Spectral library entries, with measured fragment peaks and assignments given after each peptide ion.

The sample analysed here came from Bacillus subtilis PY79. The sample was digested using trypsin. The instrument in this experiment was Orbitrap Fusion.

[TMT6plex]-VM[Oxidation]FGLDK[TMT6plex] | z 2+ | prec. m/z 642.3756
(176.160 4)
(178.234 1)
(188.160 3)
(230.171 34) (cleaved tag)
(248.181 3)
(259.275 84)
(301.245 27) (a1)
(329.240 14) (b1)
(358.249 1)
(376.277 24) (y1)
(385.923 1)
(386.259 2)
(412.277 6) (b2-CH4SO)
(476.276 3) (b2)
(491.304 6) (y2)
(505.335 9)
(531.351 2)
(545.316 2)
(559.346 3) (b3-CH4SO)
(560.399 3)
(575.465 2)
(602.336 2)
(604.389 3) (y3)
(616.367 4) (b4-CH4SO)
(661.410 9) (y4)
(675.427 2)
(687.498 1)
(701.457 2)
(715.489 2)
(719.508 2)
(729.452 4) (b5-CH4SO)
(731.408 3)
(733.385 3)
(772.481 6)
(800.578 4)
(806.462 2)
(808.479 9) (y5)
(828.574 5)
(834.459 1)
(844.479 14) (b6-CH4SO)
(862.490 5)
(864.492 2)
(891.516 24) (y6-CH4SO)
(905.491 1)
(908.477 2) (b6)
(942.652 2)
(955.515 1) (y6)
(990.585 8)
(1025.690 7)
(1042.670 1)
(1044.599 5)
(1053.679 9)
(1061.616 49)
(1070.663 2)
(1110.591 2)
(1124.757 2)
(1125.614 6)
(1155.754 6)
(1177.699 2)
(1183.755 2)
(1201.741 1)
(1219.748 100)
(1268.723 5)
(1283.746 15) (p)
Certainty: high

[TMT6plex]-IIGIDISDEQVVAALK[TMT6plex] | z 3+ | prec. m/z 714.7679
(101.071 3) (imm(Q))
(102.055 4) (imm(E))
(110.072 5)
(120.081 9)
(136.076 6)
(171.113 3) (int IG)
(176.160 3)
(183.113 2) (int IS-H2O)
(201.124 4) (int IS)
(203.067 5) (int SD)
(217.082 3) (int DE-CO)
(229.119 2) (int ID)
(230.171 21) (cleaved tag)
(240.098 7) (int EQ-H2O)
(245.077 9) (int DE)
(248.181 4)
(258.109 4) (int EQ)
(259.267 52)
(298.141 3)
(315.260 5) (a1)
(332.110 7) (int SDE)
(343.255 14) (b1)
(373.137 3) (int DEQ)
(376.277 45) (y1)
(399.272 2)
(433.299 2)
(442.324 2)
(456.340 10) (b2)
(460.169 3) (int SDEQ)
(475.346 4)
(489.362 31) (y2)
(504.336 3)
(513.361 14) (b3)
(560.399 34) (y3)
(586.296 3)
(588.430 2)
(598.451 4) (a4)
(601.360 3) (y9 2+)
(626.446 25) (b4)
(631.436 41) (y4)
(662.373 6)
(703.433 5)
(730.505 37) (y5)
(741.474 100) (b5)
(775.458 5)
(791.453 12)
(826.563 5) (a6)
(827.439 3)
(829.574 8) (y6)
(854.557 46) (b6)
(923.579 8) (b7-H2O)
(941.590 30) (b7)
(1038.606 5) (b8-H2O)
(1049.442 2)
(1056.617 37) (b8)
(1081.555 2)
(1157.664 3) (a9)
(1167.651 3) (b9-H2O)
(1185.660 24) (b9)
(1202.686 3)
(1285.723 2) (a10)
(1295.705 3) (b10-H2O)
(1313.718 12) (b10)
(1412.785 7) (b11)
Certainty: high

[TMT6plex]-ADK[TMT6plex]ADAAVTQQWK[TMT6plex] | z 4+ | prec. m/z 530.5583
(101.071 4) (imm(Q))
(110.071 4)
(119.081 2)
(136.076 2)
(159.092 8) (imm(W))
(176.160 3)
(188.160 2)
(230.114 4) (int TQ)
(230.170 21) (cleaved tag)
(239.154 3)
(248.181 9)
(259.266 71)
(270.124 2)
(313.244 2)
(345.198 6)
(376.276 36) (y1)
(416.235 4) (b2)
(433.298 2)
(458.798 6)
(479.784 3)
(515.303 2)
(545.329 4) (y2-NH3)
(550.820 4)
(562.357 31) (y2)
(654.314 3)
(672.404 5) (y3-H2O)
(673.389 9) (y3-NH3)
(675.426 3)
(690.416 12) (y3)
(715.408 2) (b10 2+)
(715.470 2)
(773.495 3) (b3)
(783.433 2)
(784.422 4)
(800.457 2)
(801.445 5) (y4-NH3)
(818.476 2) (y4)
(824.415 2)
(844.531 3) (b4)
(861.559 3)
(872.471 2) (b12 2+)
(874.532 2)
(943.503 3)
(959.560 64) (b5)
(1002.602 3) (a6)
(1030.597 54) (b6)
(1059.618 6)
(1073.638 25) (a7)
(1086.708 2)
(1101.633 100) (b7)
(1172.707 12) (a8)
(1200.699 31) (b8)
(1244.838 10)
(1257.737 4)
(1272.775 3)
(1274.765 3)
(1283.742 18) (b9-H2O)
(1300.752 3)
(1301.756 8) (b9)
(1318.777 3)
(1359.865 2)
(1413.878 2)
(1430.899 25)
(1590.027 45)
Certainty: high

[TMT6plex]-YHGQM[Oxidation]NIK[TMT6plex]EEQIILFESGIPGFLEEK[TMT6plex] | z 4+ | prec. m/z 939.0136
(110.071 4) (imm(H))
(120.081 10) (imm(F))
(136.076 4) (imm(Y))
(155.082 26)
(169.134 12)
(175.119 10)
(197.129 6)
(205.065 5)
(210.124 6)
(230.171 19) (cleaved tag)
(233.132 6)
(238.119 23)
(248.182 7)
(259.268 44)
(302.118 83)
(302.150 7) (int PGF)
(304.114 9)
(323.209 9)
(326.172 6)
(351.204 6)
(376.277 17) (y1)
(387.207 14)
(415.202 12)
(455.215 5)
(484.261 4)
(505.320 12) (y2)
(515.332 12)
(634.363 14) (y3)
(644.374 6)
(747.447 10) (y4)
(757.458 6)
(784.478 5)
(907.572 17)
(920.521 7)
(951.536 6) (y6)
(968.601 4)
(1007.555 10)
(1008.557 22)
(1048.590 39) (y7)
(1136.597 8)
(1137.600 23)
(1248.632 5)
(1265.642 9)
(1266.643 28)
(1365.709 14)
(1444.750 5)
(1446.797 4) (b8)
(1461.760 22)
(1462.763 100)
(1575.846 14) (b9)
(1640.886 6) (b10-CH4SO)
(1704.887 14) (b10)
(1721.909 6)
(1768.944 22) (b11-CH4SO)
(1815.933 5)
(1832.943 67) (b11)
(1854.029 7)
(1882.029 20) (b12-CH4SO)
(1918.031 11) (a12)
(1946.025 40) (b12)
(1995.111 17) (b13-CH4SO)
(2059.117 19) (b13)
(2108.198 7) (b14-CH4SO)
(2172.194 8) (b14)
Certainty: high